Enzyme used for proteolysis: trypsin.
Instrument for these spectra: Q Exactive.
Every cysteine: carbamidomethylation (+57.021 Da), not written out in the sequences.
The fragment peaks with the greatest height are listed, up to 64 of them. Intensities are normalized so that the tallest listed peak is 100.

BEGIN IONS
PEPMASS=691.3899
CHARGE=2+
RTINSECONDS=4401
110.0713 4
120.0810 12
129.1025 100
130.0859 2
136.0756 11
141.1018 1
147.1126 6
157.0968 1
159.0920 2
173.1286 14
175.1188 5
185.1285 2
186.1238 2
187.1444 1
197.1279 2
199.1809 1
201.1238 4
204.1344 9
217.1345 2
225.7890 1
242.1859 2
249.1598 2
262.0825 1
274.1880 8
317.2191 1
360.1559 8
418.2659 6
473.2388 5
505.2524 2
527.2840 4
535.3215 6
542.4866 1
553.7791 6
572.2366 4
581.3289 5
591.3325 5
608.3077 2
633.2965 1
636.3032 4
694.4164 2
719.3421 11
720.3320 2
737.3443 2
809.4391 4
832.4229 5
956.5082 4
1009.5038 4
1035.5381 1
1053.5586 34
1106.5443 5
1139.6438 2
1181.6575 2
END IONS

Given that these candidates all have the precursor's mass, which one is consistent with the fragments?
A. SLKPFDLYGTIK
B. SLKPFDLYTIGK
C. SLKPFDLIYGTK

Result: B, SLKPFDLYTIGK.

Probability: 99%
Explained peaks: 120.0810 [F immonium], 129.1025 [y1-H2O], 130.0859 [y1-NH3], 136.0756 [Y immonium], 147.1126 [y1], 173.1286 [a2], 186.1238 [y2-H2O], 201.1238 [b2], 204.1344 [y2], 317.2191 [y3], 360.1559 [int PFD], 418.2659 [y4], 473.2388 [int PFDL], 527.2840 [y9++], 581.3289 [y5], 591.3325 [y10++], 636.3032 [int PFDLY], 694.4164 [y6], 809.4391 [y7], 956.5082 [y8], 1053.5586 [y9], 1181.6575 [y10]